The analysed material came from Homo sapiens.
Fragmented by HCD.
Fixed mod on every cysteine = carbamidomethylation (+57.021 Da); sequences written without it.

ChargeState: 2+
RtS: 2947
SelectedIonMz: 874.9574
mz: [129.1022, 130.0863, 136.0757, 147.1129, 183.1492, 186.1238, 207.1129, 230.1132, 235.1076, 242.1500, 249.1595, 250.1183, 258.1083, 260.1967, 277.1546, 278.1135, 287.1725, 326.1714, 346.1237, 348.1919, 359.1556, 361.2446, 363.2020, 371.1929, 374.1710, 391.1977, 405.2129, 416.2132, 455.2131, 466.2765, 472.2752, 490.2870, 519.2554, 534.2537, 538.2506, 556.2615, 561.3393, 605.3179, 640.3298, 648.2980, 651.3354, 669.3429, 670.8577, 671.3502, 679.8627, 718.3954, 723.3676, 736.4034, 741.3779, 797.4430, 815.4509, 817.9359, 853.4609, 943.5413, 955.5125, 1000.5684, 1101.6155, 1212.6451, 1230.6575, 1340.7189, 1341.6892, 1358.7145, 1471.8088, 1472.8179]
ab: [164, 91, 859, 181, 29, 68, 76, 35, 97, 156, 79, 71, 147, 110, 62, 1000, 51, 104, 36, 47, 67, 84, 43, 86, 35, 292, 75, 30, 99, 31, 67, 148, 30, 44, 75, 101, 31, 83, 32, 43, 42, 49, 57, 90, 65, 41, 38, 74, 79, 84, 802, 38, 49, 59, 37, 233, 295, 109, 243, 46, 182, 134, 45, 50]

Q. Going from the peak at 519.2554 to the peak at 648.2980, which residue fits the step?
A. Observed difference: 129.0426. Matching residue: glutamate (E). Residue mass: 129.0426.

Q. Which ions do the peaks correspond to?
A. {"129.1022": "y1-H2O", "130.0863": "y1-NH3", "136.0757": "Imm-Y", "147.1129": "y1", "186.1238": "int. GK", "230.1132": "int. QE-CO", "242.1500": "int. LQ", "249.1595": "int. YL-CO", "250.1183": "a2", "258.1083": "int. QE", "260.1967": "y2", "277.1546": "int. YL", "278.1135": "b2", "287.1725": "int. TGK", "326.1714": "int. PLD", "346.1237": "int. DET", "359.1556": "int. QET", "361.2446": "y3", "363.2020": "a3", "371.1929": "int. LQE", "391.1977": "b3", "405.2129": "int. YLQ", "416.2132": "int. ETGK", "455.2131": "int. PLDE", "472.2752": "y8++", "490.2870": "y4", "519.2554": "b4", "534.2537": "int. YLQE", "556.2615": "int. PLDET", "605.3179": "y5", "648.2980": "b5", "669.3429": "int. PLDETL", "670.8577": "y12-H2O++", "671.3502": "y12-NH3++", "679.8627": "y12++", "718.3954": "y6", "736.4034": "y13++", "797.4430": "y7-H2O", "815.4509": "y7", "817.9359": "y14++", "943.5413": "y8", "1000.5684": "y9", "1101.6155": "y10", "1212.6451": "y11-H2O", "1230.6575": "y11", "1341.6892": "y12-NH3", "1358.7145": "y12", "1471.8088": "y13", "1472.8179": "y13 iso1"}

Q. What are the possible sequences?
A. (carb)-AYLQETGKPLDETLK
Conf.: secure

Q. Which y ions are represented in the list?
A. y1, y2, y3, y4, y5, y6, y7, y8, y9, y10, y11, y12, y13 and y14.

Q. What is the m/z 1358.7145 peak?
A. It is y12 at m/z 1358.7145: the last 12 residues (QETGKPLDETLK), charge 1+.

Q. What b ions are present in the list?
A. b2, b3, b4 and b5.

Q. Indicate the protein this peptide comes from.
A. Annexin A1 (ANXA1, P04083), residues 83 to 97.